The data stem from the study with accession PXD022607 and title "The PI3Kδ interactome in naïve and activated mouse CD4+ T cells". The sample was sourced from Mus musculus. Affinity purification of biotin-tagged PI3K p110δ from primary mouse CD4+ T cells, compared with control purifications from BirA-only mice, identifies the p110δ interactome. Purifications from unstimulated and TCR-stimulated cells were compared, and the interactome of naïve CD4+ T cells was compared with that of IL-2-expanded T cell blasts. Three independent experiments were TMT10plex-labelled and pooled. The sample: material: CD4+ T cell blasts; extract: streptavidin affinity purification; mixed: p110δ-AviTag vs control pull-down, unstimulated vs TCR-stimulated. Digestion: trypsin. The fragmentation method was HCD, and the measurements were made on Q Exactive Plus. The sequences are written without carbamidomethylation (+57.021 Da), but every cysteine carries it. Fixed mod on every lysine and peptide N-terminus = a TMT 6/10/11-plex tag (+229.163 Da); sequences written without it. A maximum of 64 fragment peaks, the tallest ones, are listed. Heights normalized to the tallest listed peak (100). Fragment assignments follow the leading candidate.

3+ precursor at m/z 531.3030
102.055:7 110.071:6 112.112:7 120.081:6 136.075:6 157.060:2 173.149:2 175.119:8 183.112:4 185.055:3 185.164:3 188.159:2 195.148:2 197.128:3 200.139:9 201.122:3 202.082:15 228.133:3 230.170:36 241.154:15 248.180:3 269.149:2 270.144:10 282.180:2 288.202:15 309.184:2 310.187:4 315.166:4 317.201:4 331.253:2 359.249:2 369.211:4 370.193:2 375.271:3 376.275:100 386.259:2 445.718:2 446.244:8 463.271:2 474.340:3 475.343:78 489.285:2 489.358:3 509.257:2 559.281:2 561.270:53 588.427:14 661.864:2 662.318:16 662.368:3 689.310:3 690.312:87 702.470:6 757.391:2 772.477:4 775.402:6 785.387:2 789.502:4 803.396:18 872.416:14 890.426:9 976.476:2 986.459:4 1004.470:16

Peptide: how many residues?
Length: 10 residues.

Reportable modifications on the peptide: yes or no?
No, none to report.

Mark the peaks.
102.055: E immonium
183.112: IS-H2O internal
200.139: NL-CO internal
201.122: IS internal
202.082: SN internal
228.133: NL internal
230.170: intact tag
315.166: ISN internal
317.201: b1
359.249: y1-NH3
376.275: y1
446.244: b2
475.343: y2
561.270: b3
588.427: y3
662.318: a4
690.312: b4
702.470: y4
772.477: y5-NH3
775.402: a5
785.387: b5-H2O
789.502: y5
803.396: b5
872.416: b6-H2O
890.426: b6
976.476: a7
986.459: b7-H2O
1004.470: b7

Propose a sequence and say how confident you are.
SEDEISNLVK, probability 99%

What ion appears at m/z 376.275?
m/z 376.275, ion y1, the last residue (K), charge 1+.

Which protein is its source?
Acetyl-CoA carboxylase 1 (Acaca, Q5SWU9), residues 29 to 38.